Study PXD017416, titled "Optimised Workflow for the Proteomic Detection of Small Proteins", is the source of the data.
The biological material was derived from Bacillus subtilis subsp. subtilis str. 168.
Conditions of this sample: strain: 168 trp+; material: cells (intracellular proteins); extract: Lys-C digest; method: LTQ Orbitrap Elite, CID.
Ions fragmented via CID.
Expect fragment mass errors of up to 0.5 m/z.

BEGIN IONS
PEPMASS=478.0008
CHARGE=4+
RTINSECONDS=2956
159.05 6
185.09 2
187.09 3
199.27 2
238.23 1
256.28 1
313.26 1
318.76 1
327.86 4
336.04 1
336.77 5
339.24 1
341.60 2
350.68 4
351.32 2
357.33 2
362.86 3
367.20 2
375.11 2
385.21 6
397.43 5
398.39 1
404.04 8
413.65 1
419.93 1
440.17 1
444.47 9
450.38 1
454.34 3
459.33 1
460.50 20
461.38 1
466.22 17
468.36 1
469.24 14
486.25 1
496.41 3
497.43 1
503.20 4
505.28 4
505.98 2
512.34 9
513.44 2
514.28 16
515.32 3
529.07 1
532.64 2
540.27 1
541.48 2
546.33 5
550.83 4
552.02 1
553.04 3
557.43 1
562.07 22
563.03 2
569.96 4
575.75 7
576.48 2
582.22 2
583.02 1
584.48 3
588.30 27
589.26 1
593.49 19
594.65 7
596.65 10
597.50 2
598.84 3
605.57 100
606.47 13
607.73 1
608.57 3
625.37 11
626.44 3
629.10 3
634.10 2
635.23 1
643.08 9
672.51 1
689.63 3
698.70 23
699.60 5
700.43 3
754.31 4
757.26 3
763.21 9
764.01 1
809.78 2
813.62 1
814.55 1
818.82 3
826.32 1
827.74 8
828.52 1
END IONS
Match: PSAEEWSIREVLDHLK 0.99
Modified residues: none
Calculated monoisotopic mass: 1907.9741 Da
Intensity explained: 54%
Observed mass: 1907.974 Da
Matched peaks:
m/z 159.05: W immonium
m/z 385.21: b4
m/z 397.43: y3
m/z 398.39: y3 13C
m/z 466.22: y11+++
m/z 512.34: y4
m/z 513.44: y4 13C
m/z 514.28: b5
m/z 515.32: b5 13C
m/z 562.07: y9++
m/z 588.30: b15+++
m/z 593.49: b10++
m/z 605.57: y10++
m/z 625.37: y5
m/z 626.44: y5 13C
m/z 643.08: b11++
m/z 698.70: y11++
m/z 763.21: y12++